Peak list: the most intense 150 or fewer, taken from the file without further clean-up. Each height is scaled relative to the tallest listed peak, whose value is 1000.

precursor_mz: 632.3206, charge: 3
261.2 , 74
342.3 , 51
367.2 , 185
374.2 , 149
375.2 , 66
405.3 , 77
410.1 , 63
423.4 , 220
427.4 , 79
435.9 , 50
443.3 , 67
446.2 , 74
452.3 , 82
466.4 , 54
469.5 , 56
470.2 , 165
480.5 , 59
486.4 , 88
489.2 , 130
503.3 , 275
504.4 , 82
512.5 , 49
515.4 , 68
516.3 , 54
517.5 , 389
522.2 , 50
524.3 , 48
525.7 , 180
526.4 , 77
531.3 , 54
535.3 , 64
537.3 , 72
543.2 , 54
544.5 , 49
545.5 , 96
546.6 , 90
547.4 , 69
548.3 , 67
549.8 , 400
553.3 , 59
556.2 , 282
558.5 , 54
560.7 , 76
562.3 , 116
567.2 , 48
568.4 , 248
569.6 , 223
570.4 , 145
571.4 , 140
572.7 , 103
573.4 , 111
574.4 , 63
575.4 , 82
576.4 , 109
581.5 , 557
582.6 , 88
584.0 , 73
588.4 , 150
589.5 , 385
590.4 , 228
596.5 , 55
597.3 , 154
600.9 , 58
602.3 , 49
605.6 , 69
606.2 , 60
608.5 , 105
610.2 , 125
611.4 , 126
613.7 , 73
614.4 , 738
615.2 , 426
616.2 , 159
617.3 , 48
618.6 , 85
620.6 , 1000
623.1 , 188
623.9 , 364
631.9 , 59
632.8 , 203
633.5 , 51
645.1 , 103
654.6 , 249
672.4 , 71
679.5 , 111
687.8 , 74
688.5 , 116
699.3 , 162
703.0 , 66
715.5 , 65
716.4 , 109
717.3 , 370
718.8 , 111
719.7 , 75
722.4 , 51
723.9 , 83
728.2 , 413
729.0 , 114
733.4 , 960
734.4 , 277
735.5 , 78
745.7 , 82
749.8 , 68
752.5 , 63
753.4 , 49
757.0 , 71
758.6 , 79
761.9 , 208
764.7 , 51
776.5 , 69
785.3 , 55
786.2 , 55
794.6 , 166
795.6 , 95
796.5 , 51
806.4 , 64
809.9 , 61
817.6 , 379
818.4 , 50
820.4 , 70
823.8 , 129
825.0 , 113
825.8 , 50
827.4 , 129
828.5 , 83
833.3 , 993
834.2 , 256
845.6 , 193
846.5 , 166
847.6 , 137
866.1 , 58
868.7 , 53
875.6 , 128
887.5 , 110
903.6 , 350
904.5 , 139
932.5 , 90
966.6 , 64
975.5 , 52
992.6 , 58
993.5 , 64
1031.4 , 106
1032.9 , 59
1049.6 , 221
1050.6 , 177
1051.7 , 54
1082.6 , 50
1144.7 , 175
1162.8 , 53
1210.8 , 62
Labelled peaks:
- y2 +NK, 261.2
- y3 +I, 374.2
- y4 +E, 503.3
- y6 +TE, 733.4
- y6^2, 367.2
- y8 +GI, 903.6
- y8^2, 452.3
- y10^2 +QF, 589.5
- y11^2 +E, 654.6
- y12^2 +F, 728.2
- y14^2 +PL, 833.3
- b6, 717.3
- b8 +QF, 992.6
- b9 +G, 1049.6
- b14^2, 817.6
- y6-NH3, 716.4
- b6-H2O, 699.3
- b7-H2O, 827.4
- y9^2 or b9^2, 525.7
- y4+i, 504.4
- y6+i, 734.4
- y8+i, 904.5
Sequences that fit:
1. ETPLFEQFGITEEINK (confidence 99%)
Molecular formula: C86H131N19O29; Theoretical neutral mass: 1893.9360 Da; Share of listed intensity explained: 29%; Backbone bonds with an ion: 10 of 15; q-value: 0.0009; Neutral mass: 1893.940 Da; Residues the ladder does not order: E1-T2, P3-L4, Q7-F8, T11-E12, N15-K16

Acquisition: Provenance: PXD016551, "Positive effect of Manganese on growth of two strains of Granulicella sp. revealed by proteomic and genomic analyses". Taxon: Granulicella sp. Sample conditions: strain: WH15; genome: CP042596; material: cells (cytosolic protein extract); time: day 4 of growth; medium: PSYL5 medium. Protease for the digest: trypsin. Measured on LTQ Orbitrap Velos (CID). Fragment m/z values are accurate only to about 0.5.